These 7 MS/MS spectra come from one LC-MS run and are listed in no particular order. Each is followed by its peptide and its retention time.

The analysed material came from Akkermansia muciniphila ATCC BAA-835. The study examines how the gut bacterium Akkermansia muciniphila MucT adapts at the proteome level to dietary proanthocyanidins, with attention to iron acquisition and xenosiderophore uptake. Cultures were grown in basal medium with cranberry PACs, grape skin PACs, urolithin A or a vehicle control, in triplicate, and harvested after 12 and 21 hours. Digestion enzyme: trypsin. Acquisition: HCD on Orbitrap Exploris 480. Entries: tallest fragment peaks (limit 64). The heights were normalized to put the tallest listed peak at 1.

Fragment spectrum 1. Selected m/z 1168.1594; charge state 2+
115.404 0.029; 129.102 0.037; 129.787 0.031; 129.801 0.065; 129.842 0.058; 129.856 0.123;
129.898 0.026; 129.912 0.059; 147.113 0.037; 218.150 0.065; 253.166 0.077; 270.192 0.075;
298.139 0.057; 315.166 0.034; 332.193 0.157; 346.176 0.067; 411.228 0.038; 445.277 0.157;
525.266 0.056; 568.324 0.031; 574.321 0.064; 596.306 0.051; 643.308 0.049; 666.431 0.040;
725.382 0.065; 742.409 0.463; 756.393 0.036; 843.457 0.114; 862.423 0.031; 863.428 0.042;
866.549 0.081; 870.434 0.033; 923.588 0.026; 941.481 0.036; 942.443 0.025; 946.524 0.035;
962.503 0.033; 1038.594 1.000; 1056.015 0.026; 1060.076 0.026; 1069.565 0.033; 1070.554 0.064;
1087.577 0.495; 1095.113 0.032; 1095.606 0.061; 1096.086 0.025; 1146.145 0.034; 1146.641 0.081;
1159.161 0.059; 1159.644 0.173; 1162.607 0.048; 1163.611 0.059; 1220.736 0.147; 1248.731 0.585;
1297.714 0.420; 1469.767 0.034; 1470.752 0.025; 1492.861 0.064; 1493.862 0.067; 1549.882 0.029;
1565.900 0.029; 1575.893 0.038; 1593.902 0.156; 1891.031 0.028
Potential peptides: {"LRPVTVTVGDPIPFTPAELNAK": 0.99}
Interpreted peaks:
115.404 0.029 = unknown; 129.102 0.037 = y1-H2O; 129.787 0.031 = unknown; 129.801 0.065 = unknown; 129.842 0.058 = unknown; 129.856 0.123 = unknown;
129.898 0.026 = unknown; 129.912 0.059 = unknown; 147.113 0.037 = y1; 218.150 0.065 = y2; 253.166 0.077 = b2-NH3; 270.192 0.075 = b2;
298.139 0.057 = PAE internal; 315.166 0.034 = y3-NH3; 332.193 0.157 = y3; 346.176 0.067 = PFT internal; 411.228 0.038 = unknown; 445.277 0.157 = y4;
525.266 0.056 = PAELN internal; 568.324 0.031 = b11^2+; 574.321 0.064 = y5; 596.306 0.051 = PAELNA internal; 643.308 0.049 = PFTPAE internal; 666.431 0.040 = b6;
725.382 0.065 = y7-NH3; 742.409 0.463 = y7; 756.393 0.036 = unknown; 843.457 0.114 = y8; 862.423 0.031 = unknown; 863.428 0.042 = unknown;
866.549 0.081 = b8; 870.434 0.033 = unknown; 923.588 0.026 = unknown; 941.481 0.036 = unknown; 942.443 0.025 = unknown; 946.524 0.035 = unknown;
962.503 0.033 = unknown; 1038.594 1.000 = b10; 1056.015 0.026 = unknown; 1060.076 0.026 = unknown; 1069.565 0.033 = y10-H2O; 1070.554 0.064 = y10-NH3;
1087.577 0.495 = y10; 1095.113 0.032 = unknown; 1095.606 0.061 = unknown; 1096.086 0.025 = unknown; 1146.145 0.034 = unknown; 1146.641 0.081 = unknown;
1159.161 0.059 = unknown; 1159.644 0.173 = parent-NH3^2+; 1162.607 0.048 = unknown; 1163.611 0.059 = unknown; 1220.736 0.147 = a12; 1248.731 0.585 = b12;
1297.714 0.420 = y12; 1469.767 0.034 = y14; 1470.752 0.025 = unknown; 1492.861 0.064 = b14; 1493.862 0.067 = b14 isotope; 1549.882 0.029 = unknown;
1565.900 0.029 = a15; 1575.893 0.038 = b15-H2O; 1593.902 0.156 = b15; 1891.031 0.028 = b18
Eluted at 35.5 min

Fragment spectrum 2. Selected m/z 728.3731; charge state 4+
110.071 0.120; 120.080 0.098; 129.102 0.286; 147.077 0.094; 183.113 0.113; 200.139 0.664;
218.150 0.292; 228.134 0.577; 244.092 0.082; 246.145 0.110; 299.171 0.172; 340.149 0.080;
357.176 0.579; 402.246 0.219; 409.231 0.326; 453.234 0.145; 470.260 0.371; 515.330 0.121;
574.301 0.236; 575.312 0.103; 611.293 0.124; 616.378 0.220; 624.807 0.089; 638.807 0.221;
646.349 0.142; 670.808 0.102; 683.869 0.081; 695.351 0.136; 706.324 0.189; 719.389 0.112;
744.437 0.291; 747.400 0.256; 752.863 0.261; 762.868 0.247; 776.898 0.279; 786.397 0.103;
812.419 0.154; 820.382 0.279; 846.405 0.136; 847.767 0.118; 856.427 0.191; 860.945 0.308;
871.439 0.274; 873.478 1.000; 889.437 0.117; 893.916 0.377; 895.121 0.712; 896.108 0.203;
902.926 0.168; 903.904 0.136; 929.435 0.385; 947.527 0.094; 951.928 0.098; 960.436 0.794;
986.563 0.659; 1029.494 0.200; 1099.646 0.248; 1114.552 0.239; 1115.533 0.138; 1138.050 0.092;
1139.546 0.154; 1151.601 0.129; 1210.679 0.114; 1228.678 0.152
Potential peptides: {"NLAAGQKGLSIAFDLATHRGYDSDHPR": 0.99}
Interpreted peaks:
110.071 0.120 = immonium H; 120.080 0.098 = immonium F; 129.102 0.286 = unknown; 147.077 0.094 = unknown; 183.113 0.113 = unknown; 200.139 0.664 = a2;
218.150 0.292 = unknown; 228.134 0.577 = b2; 244.092 0.082 = unknown; 246.145 0.110 = unknown; 299.171 0.172 = b3; 340.149 0.080 = unknown;
357.176 0.579 = unknown; 402.246 0.219 = unknown; 409.231 0.326 = y3; 453.234 0.145 = unknown; 470.260 0.371 = unknown; 515.330 0.121 = unknown;
574.301 0.236 = unknown; 575.312 0.103 = unknown; 611.293 0.124 = y5; 616.378 0.220 = unknown; 624.807 0.089 = unknown; 638.807 0.221 = unknown;
646.349 0.142 = unknown; 670.808 0.102 = y11^2+; 683.869 0.081 = unknown; 695.351 0.136 = unknown; 706.324 0.189 = y12^2+; 719.389 0.112 = unknown;
744.437 0.291 = unknown; 747.400 0.256 = unknown; 752.863 0.261 = unknown; 762.868 0.247 = y13^2+; 776.898 0.279 = unknown; 786.397 0.103 = unknown;
812.419 0.154 = unknown; 820.382 0.279 = y14^2+; 846.405 0.136 = unknown; 847.767 0.118 = unknown; 856.427 0.191 = unknown; 860.945 0.308 = unknown;
871.439 0.274 = y24^3+; 873.478 1.000 = unknown; 889.437 0.117 = unknown; 893.916 0.377 = y15^2+; 895.121 0.712 = y25^3+; 896.108 0.203 = unknown;
902.926 0.168 = unknown; 903.904 0.136 = unknown; 929.435 0.385 = y16^2+; 947.527 0.094 = unknown; 951.928 0.098 = unknown; 960.436 0.794 = unknown;
986.563 0.659 = unknown; 1029.494 0.200 = y18^2+; 1099.646 0.248 = unknown; 1114.552 0.239 = y20^2+; 1115.533 0.138 = unknown; 1138.050 0.092 = unknown;
1139.546 0.154 = unknown; 1151.601 0.129 = unknown; 1210.679 0.114 = unknown; 1228.678 0.152 = unknown
Probably mixed in: LNELIEQTIRVQ (2+, m/z 728.41): y1 147.077, y2 246.145, b3 357.176, y3 402.246, b4 470.260, y4 515.330, y5 616.378, y6 744.437, y7 873.478, y8 986.563, y9 1099.646, b10 1210.679
Eluted at 31.0 min

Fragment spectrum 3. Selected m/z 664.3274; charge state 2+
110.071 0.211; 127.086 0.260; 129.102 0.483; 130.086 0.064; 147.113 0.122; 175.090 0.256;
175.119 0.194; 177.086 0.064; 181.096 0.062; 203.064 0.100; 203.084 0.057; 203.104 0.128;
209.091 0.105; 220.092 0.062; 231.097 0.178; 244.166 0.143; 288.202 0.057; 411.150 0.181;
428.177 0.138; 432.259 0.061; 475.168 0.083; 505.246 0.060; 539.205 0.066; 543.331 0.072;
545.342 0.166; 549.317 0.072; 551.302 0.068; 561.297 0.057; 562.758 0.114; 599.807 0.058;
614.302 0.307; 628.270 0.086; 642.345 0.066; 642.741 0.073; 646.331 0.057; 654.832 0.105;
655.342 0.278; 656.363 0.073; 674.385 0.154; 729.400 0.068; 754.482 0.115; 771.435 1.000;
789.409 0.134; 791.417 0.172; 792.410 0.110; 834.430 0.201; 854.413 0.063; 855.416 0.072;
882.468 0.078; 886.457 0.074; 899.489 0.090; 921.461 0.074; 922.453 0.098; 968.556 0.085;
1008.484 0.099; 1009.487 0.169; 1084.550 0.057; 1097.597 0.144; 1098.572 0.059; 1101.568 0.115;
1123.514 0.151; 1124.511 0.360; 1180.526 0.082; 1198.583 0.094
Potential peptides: {"EPSDQPEGTVLR": 0.99}
Interpreted peaks:
110.071 0.211 = unknown; 127.086 0.260 = unknown; 129.102 0.483 = unknown; 130.086 0.064 = unknown; 147.113 0.122 = unknown; 175.090 0.256 = unknown;
175.119 0.194 = y1; 177.086 0.064 = unknown; 181.096 0.062 = unknown; 203.064 0.100 = unknown; 203.084 0.057 = unknown; 203.104 0.128 = unknown;
209.091 0.105 = b2-H2O; 220.092 0.062 = unknown; 231.097 0.178 = unknown; 244.166 0.143 = unknown; 288.202 0.057 = y2; 411.150 0.181 = b4-H2O;
428.177 0.138 = PSDQ internal; 432.259 0.061 = unknown; 475.168 0.083 = unknown; 505.246 0.060 = unknown; 539.205 0.066 = b5-H2O; 543.331 0.072 = unknown;
545.342 0.166 = y5; 549.317 0.072 = unknown; 551.302 0.068 = unknown; 561.297 0.057 = unknown; 562.758 0.114 = unknown; 599.807 0.058 = y11^2+;
614.302 0.307 = unknown; 628.270 0.086 = unknown; 642.345 0.066 = unknown; 642.741 0.073 = unknown; 646.331 0.057 = unknown; 654.832 0.105 = unknown;
655.342 0.278 = unknown; 656.363 0.073 = y6-H2O; 674.385 0.154 = y6; 729.400 0.068 = unknown; 754.482 0.115 = unknown; 771.435 1.000 = y7;
789.409 0.134 = unknown; 791.417 0.172 = unknown; 792.410 0.110 = unknown; 834.430 0.201 = unknown; 854.413 0.063 = unknown; 855.416 0.072 = unknown;
882.468 0.078 = y8-NH3; 886.457 0.074 = unknown; 899.489 0.090 = y8; 921.461 0.074 = unknown; 922.453 0.098 = unknown; 968.556 0.085 = unknown;
1008.484 0.099 = unknown; 1009.487 0.169 = unknown; 1084.550 0.057 = unknown; 1097.597 0.144 = unknown; 1098.572 0.059 = unknown; 1101.568 0.115 = y10;
1123.514 0.151 = unknown; 1124.511 0.360 = unknown; 1180.526 0.082 = unknown; 1198.583 0.094 = y11
Eluted at 16.2 min

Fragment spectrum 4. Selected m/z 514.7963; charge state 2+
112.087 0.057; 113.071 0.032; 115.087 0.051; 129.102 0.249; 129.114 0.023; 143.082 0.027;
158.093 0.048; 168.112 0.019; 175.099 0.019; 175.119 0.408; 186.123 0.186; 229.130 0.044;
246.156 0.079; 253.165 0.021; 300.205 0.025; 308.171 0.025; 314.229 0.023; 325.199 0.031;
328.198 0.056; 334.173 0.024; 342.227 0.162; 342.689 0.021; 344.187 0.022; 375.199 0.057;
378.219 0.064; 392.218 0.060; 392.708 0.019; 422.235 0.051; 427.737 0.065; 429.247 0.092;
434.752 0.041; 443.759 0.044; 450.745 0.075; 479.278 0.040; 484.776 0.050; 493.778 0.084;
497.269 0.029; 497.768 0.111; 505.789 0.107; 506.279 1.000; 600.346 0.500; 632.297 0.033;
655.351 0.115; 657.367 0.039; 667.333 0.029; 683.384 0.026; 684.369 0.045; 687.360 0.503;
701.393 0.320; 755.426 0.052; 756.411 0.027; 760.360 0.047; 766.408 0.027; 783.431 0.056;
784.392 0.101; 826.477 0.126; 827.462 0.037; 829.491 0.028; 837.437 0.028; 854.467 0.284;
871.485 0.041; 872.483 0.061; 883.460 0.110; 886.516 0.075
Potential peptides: {"KGRPMNVAR": 0.90}
Interpreted peaks:
112.087 0.057 = immonium R-NH3; 113.071 0.032 = unknown; 115.087 0.051 = unknown; 129.102 0.249 = unknown; 129.114 0.023 = immonium R; 143.082 0.027 = unknown;
158.093 0.048 = y1-NH3; 168.112 0.019 = b2-H2O; 175.099 0.019 = unknown; 175.119 0.408 = y1; 186.123 0.186 = b2; 229.130 0.044 = y2-NH3;
246.156 0.079 = y2; 253.165 0.021 = unknown; 300.205 0.025 = unknown; 308.171 0.025 = unknown; 314.229 0.023 = a3; 325.199 0.031 = b3-NH3;
328.198 0.056 = y3-NH3; 334.173 0.024 = b6-NH3^2+; 342.227 0.162 = b3; 342.689 0.021 = b6^2+; 344.187 0.022 = y6^2+; 375.199 0.057 = unknown;
378.219 0.064 = unknown; 392.218 0.060 = b7^2+; 392.708 0.019 = unknown; 422.235 0.051 = y7^2+; 427.737 0.065 = b8^2+; 429.247 0.092 = unknown;
434.752 0.041 = unknown; 443.759 0.044 = unknown; 450.745 0.075 = y8^2+; 479.278 0.040 = unknown; 484.776 0.050 = unknown; 493.778 0.084 = unknown;
497.269 0.029 = unknown; 497.768 0.111 = unknown; 505.789 0.107 = parent-H2O^2+; 506.279 1.000 = parent-NH3^2+; 600.346 0.500 = unknown; 632.297 0.033 = unknown;
655.351 0.115 = unknown; 657.367 0.039 = unknown; 667.333 0.029 = b6-NH3; 683.384 0.026 = unknown; 684.369 0.045 = b6; 687.360 0.503 = y6;
701.393 0.320 = unknown; 755.426 0.052 = unknown; 756.411 0.027 = unknown; 760.360 0.047 = unknown; 766.408 0.027 = b7-NH3; 783.431 0.056 = b7;
784.392 0.101 = unknown; 826.477 0.126 = a8; 827.462 0.037 = unknown; 829.491 0.028 = unknown; 837.437 0.028 = b8-NH3; 854.467 0.284 = b8;
871.485 0.041 = unknown; 872.483 0.061 = unknown; 883.460 0.110 = y8-NH3; 886.516 0.075 = unknown
Eluted at 7.2 min

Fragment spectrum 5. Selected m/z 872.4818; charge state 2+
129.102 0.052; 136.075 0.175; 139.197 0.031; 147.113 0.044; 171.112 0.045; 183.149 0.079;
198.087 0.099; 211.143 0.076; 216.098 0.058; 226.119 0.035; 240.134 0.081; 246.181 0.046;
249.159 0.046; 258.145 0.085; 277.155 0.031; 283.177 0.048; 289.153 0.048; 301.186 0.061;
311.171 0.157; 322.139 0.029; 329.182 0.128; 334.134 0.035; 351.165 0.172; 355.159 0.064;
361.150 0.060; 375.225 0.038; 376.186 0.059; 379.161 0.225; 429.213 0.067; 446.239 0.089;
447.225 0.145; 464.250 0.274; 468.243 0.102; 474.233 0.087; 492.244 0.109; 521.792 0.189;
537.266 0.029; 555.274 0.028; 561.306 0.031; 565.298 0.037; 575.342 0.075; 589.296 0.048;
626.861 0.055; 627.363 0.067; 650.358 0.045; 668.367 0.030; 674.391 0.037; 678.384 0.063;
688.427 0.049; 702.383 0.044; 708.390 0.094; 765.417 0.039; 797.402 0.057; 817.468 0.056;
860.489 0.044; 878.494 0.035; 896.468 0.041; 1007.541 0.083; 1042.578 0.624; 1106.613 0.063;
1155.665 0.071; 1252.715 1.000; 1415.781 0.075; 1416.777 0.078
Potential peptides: {"IGSAYPLPQELSIEVK": 0.99}
Interpreted peaks:
129.102 0.052 = y1-H2O; 136.075 0.175 = immonium Y; 139.197 0.031 = unknown; 147.113 0.044 = y1; 171.112 0.045 = b2; 183.149 0.079 = PL-CO internal;
198.087 0.099 = GSA-H2O internal; 211.143 0.076 = PL internal; 216.098 0.058 = GSA internal; 226.119 0.035 = PQ internal; 240.134 0.081 = b3-H2O; 246.181 0.046 = y2;
249.159 0.046 = unknown; 258.145 0.085 = b3; 277.155 0.031 = unknown; 283.177 0.048 = unknown; 289.153 0.048 = unknown; 301.186 0.061 = a4;
311.171 0.157 = b4-H2O; 322.139 0.029 = SAY internal; 329.182 0.128 = b4; 334.134 0.035 = unknown; 351.165 0.172 = unknown; 355.159 0.064 = PQE internal;
361.150 0.060 = unknown; 375.225 0.038 = y3; 376.186 0.059 = unknown; 379.161 0.225 = GSAY internal; 429.213 0.067 = unknown; 446.239 0.089 = unknown;
447.225 0.145 = unknown; 464.250 0.274 = a5; 468.243 0.102 = LPQE internal; 474.233 0.087 = b5-H2O; 492.244 0.109 = b5; 521.792 0.189 = y9^2+;
537.266 0.029 = unknown; 555.274 0.028 = PQELS internal; 561.306 0.031 = a6; 565.298 0.037 = PLPQE internal; 575.342 0.075 = y5; 589.296 0.048 = b6;
626.861 0.055 = y11^2+; 627.363 0.067 = y11^2+ isotope; 650.358 0.045 = unknown; 668.367 0.030 = unknown; 674.391 0.037 = a7; 678.384 0.063 = PLPQEL internal;
688.427 0.049 = y6; 702.383 0.044 = b7; 708.390 0.094 = y12^2+; 765.417 0.039 = unknown; 797.402 0.057 = unknown; 817.468 0.056 = y7;
860.489 0.044 = unknown; 878.494 0.035 = unknown; 896.468 0.041 = unknown; 1007.541 0.083 = unknown; 1042.578 0.624 = y9; 1106.613 0.063 = unknown;
1155.665 0.071 = y10; 1252.715 1.000 = y11; 1415.781 0.075 = y12; 1416.777 0.078 = y12 isotope
Eluted at 35.4 min

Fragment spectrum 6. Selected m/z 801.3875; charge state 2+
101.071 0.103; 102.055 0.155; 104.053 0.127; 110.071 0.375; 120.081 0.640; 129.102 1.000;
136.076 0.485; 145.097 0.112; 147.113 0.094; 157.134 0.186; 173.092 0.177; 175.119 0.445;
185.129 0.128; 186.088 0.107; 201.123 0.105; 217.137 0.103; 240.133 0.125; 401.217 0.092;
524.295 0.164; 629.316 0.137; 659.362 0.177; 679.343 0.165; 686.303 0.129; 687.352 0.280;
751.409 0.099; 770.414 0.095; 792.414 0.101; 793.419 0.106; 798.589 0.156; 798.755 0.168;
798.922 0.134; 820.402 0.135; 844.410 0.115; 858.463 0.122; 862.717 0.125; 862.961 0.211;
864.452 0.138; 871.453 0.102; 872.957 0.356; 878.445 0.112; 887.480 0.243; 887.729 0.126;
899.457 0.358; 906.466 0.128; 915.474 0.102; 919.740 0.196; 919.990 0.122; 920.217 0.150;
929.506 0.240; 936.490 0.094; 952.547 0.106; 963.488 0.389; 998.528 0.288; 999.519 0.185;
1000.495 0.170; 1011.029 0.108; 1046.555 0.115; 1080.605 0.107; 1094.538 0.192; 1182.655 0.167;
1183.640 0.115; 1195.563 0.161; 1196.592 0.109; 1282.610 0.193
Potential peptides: {"TAFSTMGNLFELDR": 0.99}
Interpreted peaks:
101.071 0.103 = unknown; 102.055 0.155 = immonium E; 104.053 0.127 = immonium M; 110.071 0.375 = unknown; 120.081 0.640 = immonium F; 129.102 1.000 = unknown;
136.076 0.485 = unknown; 145.097 0.112 = a2; 147.113 0.094 = unknown; 157.134 0.186 = unknown; 173.092 0.177 = b2; 175.119 0.445 = y1;
185.129 0.128 = unknown; 186.088 0.107 = unknown; 201.123 0.105 = unknown; 217.137 0.103 = unknown; 240.133 0.125 = unknown; 401.217 0.092 = unknown;
524.295 0.164 = unknown; 629.316 0.137 = unknown; 659.362 0.177 = unknown; 679.343 0.165 = y5; 686.303 0.129 = unknown; 687.352 0.280 = unknown;
751.409 0.099 = unknown; 770.414 0.095 = unknown; 792.414 0.101 = unknown; 793.419 0.106 = unknown; 798.589 0.156 = unknown; 798.755 0.168 = unknown;
798.922 0.134 = unknown; 820.402 0.135 = unknown; 844.410 0.115 = unknown; 858.463 0.122 = unknown; 862.717 0.125 = unknown; 862.961 0.211 = unknown;
864.452 0.138 = unknown; 871.453 0.102 = unknown; 872.957 0.356 = unknown; 878.445 0.112 = unknown; 887.480 0.243 = unknown; 887.729 0.126 = unknown;
899.457 0.358 = unknown; 906.466 0.128 = y7; 915.474 0.102 = unknown; 919.740 0.196 = unknown; 919.990 0.122 = unknown; 920.217 0.150 = unknown;
929.506 0.240 = unknown; 936.490 0.094 = unknown; 952.547 0.106 = unknown; 963.488 0.389 = y8; 998.528 0.288 = unknown; 999.519 0.185 = unknown;
1000.495 0.170 = unknown; 1011.029 0.108 = unknown; 1046.555 0.115 = unknown; 1080.605 0.107 = unknown; 1094.538 0.192 = y9; 1182.655 0.167 = unknown;
1183.640 0.115 = unknown; 1195.563 0.161 = unknown; 1196.592 0.109 = unknown; 1282.610 0.193 = y11
Eluted at 42.2 min

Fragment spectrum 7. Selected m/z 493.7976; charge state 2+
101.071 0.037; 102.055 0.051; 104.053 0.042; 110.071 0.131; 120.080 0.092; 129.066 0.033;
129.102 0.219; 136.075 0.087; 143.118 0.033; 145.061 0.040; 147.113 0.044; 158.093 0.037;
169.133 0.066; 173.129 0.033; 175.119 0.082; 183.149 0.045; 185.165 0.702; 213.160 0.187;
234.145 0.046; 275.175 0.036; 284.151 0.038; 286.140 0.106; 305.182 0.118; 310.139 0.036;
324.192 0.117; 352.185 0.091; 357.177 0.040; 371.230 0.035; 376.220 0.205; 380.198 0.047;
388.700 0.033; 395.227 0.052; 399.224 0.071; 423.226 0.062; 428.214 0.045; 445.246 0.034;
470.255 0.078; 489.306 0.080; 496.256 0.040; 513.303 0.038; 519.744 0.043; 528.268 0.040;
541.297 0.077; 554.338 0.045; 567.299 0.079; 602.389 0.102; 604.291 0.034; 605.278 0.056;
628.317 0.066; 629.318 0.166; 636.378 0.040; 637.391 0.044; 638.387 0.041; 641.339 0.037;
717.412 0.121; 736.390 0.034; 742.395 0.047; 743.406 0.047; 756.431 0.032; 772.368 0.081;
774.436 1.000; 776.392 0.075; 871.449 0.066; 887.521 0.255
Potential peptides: {"VLGDLIAASK": 0.99}
Interpreted peaks:
101.071 0.037 = unknown; 102.055 0.051 = unknown; 104.053 0.042 = unknown; 110.071 0.131 = unknown; 120.080 0.092 = unknown; 129.066 0.033 = unknown;
129.102 0.219 = y1-H2O; 136.075 0.087 = unknown; 143.118 0.033 = unknown; 145.061 0.040 = unknown; 147.113 0.044 = y1; 158.093 0.037 = unknown;
169.133 0.066 = unknown; 173.129 0.033 = unknown; 175.119 0.082 = unknown; 183.149 0.045 = unknown; 185.165 0.702 = a2; 213.160 0.187 = b2;
234.145 0.046 = y2; 275.175 0.036 = unknown; 284.151 0.038 = unknown; 286.140 0.106 = LGD internal; 305.182 0.118 = y3; 310.139 0.036 = unknown;
324.192 0.117 = unknown; 352.185 0.091 = unknown; 357.177 0.040 = unknown; 371.230 0.035 = unknown; 376.220 0.205 = y4; 380.198 0.047 = unknown;
388.700 0.033 = unknown; 395.227 0.052 = unknown; 399.224 0.071 = LGDL internal; 423.226 0.062 = unknown; 428.214 0.045 = unknown; 445.246 0.034 = unknown;
470.255 0.078 = unknown; 489.306 0.080 = y5; 496.256 0.040 = unknown; 513.303 0.038 = unknown; 519.744 0.043 = unknown; 528.268 0.040 = unknown;
541.297 0.077 = unknown; 554.338 0.045 = unknown; 567.299 0.079 = unknown; 602.389 0.102 = y6; 604.291 0.034 = unknown; 605.278 0.056 = unknown;
628.317 0.066 = unknown; 629.318 0.166 = unknown; 636.378 0.040 = unknown; 637.391 0.044 = unknown; 638.387 0.041 = unknown; 641.339 0.037 = unknown;
717.412 0.121 = y7; 736.390 0.034 = unknown; 742.395 0.047 = unknown; 743.406 0.047 = unknown; 756.431 0.032 = y8-H2O; 772.368 0.081 = unknown;
774.436 1.000 = y8; 776.392 0.075 = unknown; 871.449 0.066 = unknown; 887.521 0.255 = y9
Eluted at 26.4 min